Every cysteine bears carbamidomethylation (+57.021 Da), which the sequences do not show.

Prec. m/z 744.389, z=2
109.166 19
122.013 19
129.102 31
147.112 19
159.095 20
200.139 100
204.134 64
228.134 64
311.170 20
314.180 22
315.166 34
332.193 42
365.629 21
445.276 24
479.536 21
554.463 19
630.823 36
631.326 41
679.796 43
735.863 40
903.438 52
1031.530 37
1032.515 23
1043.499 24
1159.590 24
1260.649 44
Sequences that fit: {"NLTQKEAEEIQGK": "99%"}
Modified residues: none
Chemical formula: C62H106N18O24
Monoisotopic mass: 1486.7627 Da
Backbone bonds with an ion: 8 of 12
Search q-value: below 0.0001
Protein: Catalase (BATR1942_17275, A0ABM5M2Q5)
Observed mass: 1486.763 Da
Order taken from the database: N1-L2, E6-E9
Labelled peaks: y1-18 = 129.10, y1 = 147.11, a2 = 200.14, y2 = 204.13, b2 = 228.13, b3-18 = 311.17, y3-18 = 314.18, y3-17 = 315.17, y3 = 332.19, y4 = 445.28, y11^2 = 630.82, y11^2 iso1 = 631.33, y8 = 903.44, y9 = 1031.53, b9 = 1043.50, y10 = 1159.59, y11 = 1260.65

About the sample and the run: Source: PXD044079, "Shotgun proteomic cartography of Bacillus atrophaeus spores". Species sampled: Bacillus atrophaeus ATCC 9372. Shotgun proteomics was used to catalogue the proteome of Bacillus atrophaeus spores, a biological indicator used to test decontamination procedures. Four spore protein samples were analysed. Recorded for this sample: strain: ATCC 9372; material: spores; extract: SDS-PAGE single band, trypsin digest. enzyme=trypsin. Measurements were performed with Q Exactive HF as the instrument.